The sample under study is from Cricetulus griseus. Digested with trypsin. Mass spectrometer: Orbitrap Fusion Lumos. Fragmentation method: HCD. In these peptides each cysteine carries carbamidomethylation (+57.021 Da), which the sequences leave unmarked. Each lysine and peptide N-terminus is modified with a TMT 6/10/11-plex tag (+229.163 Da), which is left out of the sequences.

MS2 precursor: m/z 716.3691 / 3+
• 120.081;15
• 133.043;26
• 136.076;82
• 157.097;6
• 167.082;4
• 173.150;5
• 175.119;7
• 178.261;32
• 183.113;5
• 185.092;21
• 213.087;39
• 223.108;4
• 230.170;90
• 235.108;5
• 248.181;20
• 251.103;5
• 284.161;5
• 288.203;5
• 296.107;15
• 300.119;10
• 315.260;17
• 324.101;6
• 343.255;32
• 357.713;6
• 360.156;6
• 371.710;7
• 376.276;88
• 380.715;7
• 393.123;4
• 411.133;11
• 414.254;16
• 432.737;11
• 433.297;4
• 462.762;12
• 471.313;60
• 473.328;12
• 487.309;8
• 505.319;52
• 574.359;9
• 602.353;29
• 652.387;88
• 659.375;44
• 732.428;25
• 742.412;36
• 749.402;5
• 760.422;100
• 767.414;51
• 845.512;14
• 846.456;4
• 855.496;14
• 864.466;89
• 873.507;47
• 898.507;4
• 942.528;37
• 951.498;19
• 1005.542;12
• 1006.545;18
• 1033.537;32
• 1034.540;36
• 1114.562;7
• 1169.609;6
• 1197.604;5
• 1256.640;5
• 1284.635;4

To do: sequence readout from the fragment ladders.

The precursor appears at m/z 716.3691 with charge 3+; its neutral mass is 2146.085 Da.

Take water plus a proton (19.018) as the start and read the y series from the C-terminus:
y1 376.276: +357.258 = K(+229.16)
y2 505.319: +129.043 = E
y3 652.387: +147.068 = F
y4 767.414: +115.027 = D
y5 864.466: +97.052 = P
y6 951.498: +87.032 = S
y7 1114.562: +163.064 = Y
Beyond the last y ion, up to the whole peptide (MH+): 1032.53 = an unread stretch

The b ladder begins at 1.007 (a proton) and is read from the N-terminus:
b1 343.255: +342.248 = L/I with the terminal +229.16
b2 471.313: +128.058 = Q
b3 602.353: +131.040 = M
b4 659.375: +57.022 = G
b5 760.422: +101.047 = T
b6 873.507: +113.085 = L/I
b7 1033.537: +160.030 = C(+57.02)

Matched peptide: IQMGTLCYSPDFEK. Calculated mass: 2146.084 Da. Telling L from I takes more than these masses.

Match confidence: 99%
Annotated peaks: 120.081 [immonium F]; 133.043 [immonium C(cam)]; 136.076 [immonium Y]; 157.097 [internal SP-CO]; 167.082 [internal SP-H2O]; 185.092 [internal SP]; 213.087 [internal PD]; 223.108 [internal YS-CO]; 230.170 [intact tag]; 251.103 [internal YS]; 296.107 [internal CY-CO]; 300.119 [internal SPD]; 315.260 [a1]; 324.101 [internal CY]; 343.255 [b1]; 360.156 [internal PDF]; 376.276 [y1]; 393.123 [internal CYS-H2O]; 411.133 [internal CYS]; 432.737 [y5²⁺]; 471.313 [b2]; 487.309 [y2-H2O]; 505.319 [y2]; 574.359 [a3]; 602.353 [b3]; 652.387 [y3]; 659.375 [b4]; 732.428 [a5]; 742.412 [b5-H2O]; 749.402 [y4-H2O]; 760.422 [b5]; 767.414 [y4]; 845.512 [a6]; 846.456 [y5-H2O]; 855.496 [b6-H2O]; 864.466 [y5]; 873.507 [b6]; 951.498 [y6]; 1005.542 [a7]; 1033.537 [b7]; 1034.540 [b7 M+1]; 1114.562 [y7]